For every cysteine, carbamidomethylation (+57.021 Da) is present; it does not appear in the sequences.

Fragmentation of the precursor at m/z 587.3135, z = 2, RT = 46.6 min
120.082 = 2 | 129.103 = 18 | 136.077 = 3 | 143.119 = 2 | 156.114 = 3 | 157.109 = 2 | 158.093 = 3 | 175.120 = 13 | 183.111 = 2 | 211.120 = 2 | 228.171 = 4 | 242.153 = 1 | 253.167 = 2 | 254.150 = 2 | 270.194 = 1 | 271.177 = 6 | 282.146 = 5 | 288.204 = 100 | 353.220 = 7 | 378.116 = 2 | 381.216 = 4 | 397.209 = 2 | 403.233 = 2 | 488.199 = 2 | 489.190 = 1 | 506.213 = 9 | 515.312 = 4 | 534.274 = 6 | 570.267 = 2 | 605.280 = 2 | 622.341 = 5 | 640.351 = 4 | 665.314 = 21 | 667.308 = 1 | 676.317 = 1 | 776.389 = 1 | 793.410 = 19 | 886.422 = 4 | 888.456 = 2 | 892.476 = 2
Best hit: [-17.0265]-QVAVKMMDLR, confident, 99%
Theoretical neutral mass: 1172.6046 Da; Cleavages seen: 7 of 9; Protein match: Serine/threonine-protein kinase PAK 6 (PAK6, Q9NQU5); Residues: 432-441; Protein's organism: Homo sapiens; Observed mass: 1172.612 Da
Fragment annotation: {"157.109": "y1-H2O+", "158.093": "y1-NH3+", "175.120": "y1+", "183.111": "a2+", "228.171": "int. VK", "254.150": "a3+", "270.194": "y2-H2O+", "271.177": "y2-NH3+", "282.146": "b3+", "288.204": "y2+", "353.220": "a4+", "378.116": "int. MMD", "381.216": "b4+", "397.209": "y6++", "403.233": "y3+", "506.213": "int. KMMD", "534.274": "y4+", "622.341": "b6-H2O+", "640.351": "b6+", "665.314": "y5+", "776.389": "y6-NH3+", "793.410": "y6+", "886.422": "b8+", "892.476": "y7+"}

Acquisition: Origin (species): Homo sapiens. Cleavage enzyme: trypsin. Fragment ions were generated by HCD.